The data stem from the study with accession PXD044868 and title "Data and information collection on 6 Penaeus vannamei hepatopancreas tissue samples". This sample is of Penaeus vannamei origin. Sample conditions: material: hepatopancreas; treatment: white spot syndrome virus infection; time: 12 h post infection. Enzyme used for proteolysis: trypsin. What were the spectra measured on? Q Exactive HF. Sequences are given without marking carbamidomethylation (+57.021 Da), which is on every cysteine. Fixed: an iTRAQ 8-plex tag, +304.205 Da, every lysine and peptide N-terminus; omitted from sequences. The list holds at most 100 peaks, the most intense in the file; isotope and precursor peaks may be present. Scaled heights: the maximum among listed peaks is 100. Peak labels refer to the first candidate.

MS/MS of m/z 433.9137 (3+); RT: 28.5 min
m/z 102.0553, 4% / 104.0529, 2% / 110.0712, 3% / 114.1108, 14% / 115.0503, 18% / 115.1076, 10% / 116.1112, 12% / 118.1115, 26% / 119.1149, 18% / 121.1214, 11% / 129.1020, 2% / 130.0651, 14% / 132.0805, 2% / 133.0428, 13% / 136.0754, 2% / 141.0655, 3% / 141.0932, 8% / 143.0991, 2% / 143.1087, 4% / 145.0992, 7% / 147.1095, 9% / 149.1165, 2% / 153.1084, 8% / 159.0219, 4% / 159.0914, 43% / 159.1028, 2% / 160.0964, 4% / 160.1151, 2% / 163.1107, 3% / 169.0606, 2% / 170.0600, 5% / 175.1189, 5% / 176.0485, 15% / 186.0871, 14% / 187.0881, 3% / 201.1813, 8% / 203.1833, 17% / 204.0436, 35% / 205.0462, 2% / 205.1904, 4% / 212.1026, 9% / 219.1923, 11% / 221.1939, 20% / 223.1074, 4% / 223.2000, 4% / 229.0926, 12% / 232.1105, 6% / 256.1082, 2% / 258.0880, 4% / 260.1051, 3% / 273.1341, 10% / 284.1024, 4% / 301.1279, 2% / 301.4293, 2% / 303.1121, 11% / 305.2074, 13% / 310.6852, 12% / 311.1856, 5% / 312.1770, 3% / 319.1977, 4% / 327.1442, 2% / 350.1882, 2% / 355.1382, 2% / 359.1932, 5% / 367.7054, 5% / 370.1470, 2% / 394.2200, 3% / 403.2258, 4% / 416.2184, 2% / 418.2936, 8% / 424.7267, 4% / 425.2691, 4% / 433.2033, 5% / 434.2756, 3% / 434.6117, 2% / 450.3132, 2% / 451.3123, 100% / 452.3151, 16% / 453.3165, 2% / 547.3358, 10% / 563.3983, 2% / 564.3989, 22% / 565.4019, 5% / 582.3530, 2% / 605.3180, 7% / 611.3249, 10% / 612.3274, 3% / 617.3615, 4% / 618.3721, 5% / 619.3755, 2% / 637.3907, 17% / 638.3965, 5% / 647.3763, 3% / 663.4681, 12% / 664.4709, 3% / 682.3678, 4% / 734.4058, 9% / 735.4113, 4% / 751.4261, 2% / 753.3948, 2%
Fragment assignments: 175.1189 [y1 +R]; 312.1770 [y2 +H]; 425.2691 [y3 +I]; 611.3249 [y5 +GE]; 682.3678 [y6 +A]; 753.3948 [y7 +A]; 418.2936 [b1 +L]; 547.3358 [b2 +E]; 618.3721 [b3 +A]; 102.0553 [immonium E]; 110.0712 [immonium H]; 114.1108 [reporter]; 115.1076 [reporter]; 116.1112 [reporter]; 118.1115 [reporter]; 119.1149 [reporter]; 121.1214 [reporter]; 612.3274 [y5 M+1]; 619.3755 [b3 M+1]
ID: LEAAGEIHR
Reliability: 0.90
Also possible: n/a
Modifications: only the fixed ones
Elemental formula: C49[13C]7H94N17[15N]O17
Theoretical neutral mass: 1298.7250 Da
Neutral mass: 1298.719 Da